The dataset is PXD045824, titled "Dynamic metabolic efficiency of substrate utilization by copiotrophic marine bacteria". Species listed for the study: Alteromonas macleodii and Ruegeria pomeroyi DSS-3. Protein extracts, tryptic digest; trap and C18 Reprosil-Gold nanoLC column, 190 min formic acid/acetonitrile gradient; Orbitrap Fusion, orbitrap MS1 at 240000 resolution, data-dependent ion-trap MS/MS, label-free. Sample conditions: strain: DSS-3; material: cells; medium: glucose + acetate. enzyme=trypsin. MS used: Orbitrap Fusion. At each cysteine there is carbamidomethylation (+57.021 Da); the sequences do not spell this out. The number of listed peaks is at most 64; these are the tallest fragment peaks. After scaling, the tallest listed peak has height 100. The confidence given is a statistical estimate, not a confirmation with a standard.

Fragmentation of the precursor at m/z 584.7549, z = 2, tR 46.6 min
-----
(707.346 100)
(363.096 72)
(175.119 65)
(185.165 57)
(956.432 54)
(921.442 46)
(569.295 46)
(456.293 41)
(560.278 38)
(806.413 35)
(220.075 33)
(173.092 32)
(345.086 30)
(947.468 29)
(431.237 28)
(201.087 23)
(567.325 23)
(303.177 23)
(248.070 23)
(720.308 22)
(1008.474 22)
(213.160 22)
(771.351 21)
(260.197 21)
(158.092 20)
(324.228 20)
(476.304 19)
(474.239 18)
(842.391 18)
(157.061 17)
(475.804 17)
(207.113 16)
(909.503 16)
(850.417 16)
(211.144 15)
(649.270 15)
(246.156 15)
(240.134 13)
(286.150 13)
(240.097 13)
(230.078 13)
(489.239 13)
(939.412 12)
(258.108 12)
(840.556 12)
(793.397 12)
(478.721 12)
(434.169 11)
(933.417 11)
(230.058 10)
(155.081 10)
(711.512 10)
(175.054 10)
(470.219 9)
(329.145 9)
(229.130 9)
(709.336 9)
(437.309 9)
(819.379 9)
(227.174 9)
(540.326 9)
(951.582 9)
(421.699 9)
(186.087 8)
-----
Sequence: CSDVFEQQR [99%]
Calculated monoisotopic mass: 1167.4979 Da
Precursor error: -2.2 ppm
Matched intensity: 39%
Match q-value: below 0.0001
Protein: site-specific DNA-methyltransferase (adenine-specific) (hsdM, Q5LPW6)
Species: Ruegeria pomeroyi
Measured neutral mass: 1167.495 Da
Order taken from the database: none
Identified fragments: 158.09 is y1-NH3; 175.12 is y1; 220.08 is a2; 230.06 is b2-H2O; 248.07 is b2; 286.15 is y2-NH3; 303.18 is y2; 345.09 is b3-H2O; 363.10 is b3; 431.24 is y3; 560.28 is y4; 707.35 is y5; 806.41 is y6; 921.44 is y7; 1008.47 is y8
Likely co-fragmented peptide: LVNASDHWAR [z=2] - 213.16 is b2; 246.16 is y2; 569.30 is y4; 771.35 is y6; 842.39 is y7; 956.43 is y8